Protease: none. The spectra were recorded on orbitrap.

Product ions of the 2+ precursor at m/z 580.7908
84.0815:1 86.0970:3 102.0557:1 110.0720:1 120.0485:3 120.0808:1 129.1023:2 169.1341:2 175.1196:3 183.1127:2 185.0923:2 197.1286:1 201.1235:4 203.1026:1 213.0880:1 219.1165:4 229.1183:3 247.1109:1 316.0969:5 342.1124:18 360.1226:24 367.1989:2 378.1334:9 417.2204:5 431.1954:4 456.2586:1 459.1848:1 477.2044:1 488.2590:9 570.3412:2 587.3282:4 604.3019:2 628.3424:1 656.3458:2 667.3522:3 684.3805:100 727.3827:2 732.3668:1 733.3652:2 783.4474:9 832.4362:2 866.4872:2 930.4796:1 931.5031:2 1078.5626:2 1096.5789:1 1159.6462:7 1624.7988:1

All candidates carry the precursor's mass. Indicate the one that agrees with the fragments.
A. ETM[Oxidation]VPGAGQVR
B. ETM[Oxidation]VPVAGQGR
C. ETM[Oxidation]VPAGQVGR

Choice B, ETM[Oxidation]VPVAGQGR. Matching b and y ions: 7 for A, 9 for B and 7 for C.

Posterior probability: 0.99
Matched peaks: a1 102.0557, internal-VP-CO 169.1341, y1 175.1196, internal-VP 197.1286, a2 203.1026, b2-H2O 213.0880, internal-M[Oxidation]V-CO 219.1165, internal-M[Oxidation]V 247.1109, b3-H2O 360.1226, b3 378.1334, y4 417.2204, b4 477.2044, y5 488.2590, y6 587.3282, y7-NH3 667.3522, y7 684.3805, y8 783.4474, y9-CH4SO 866.4872, y9 930.4796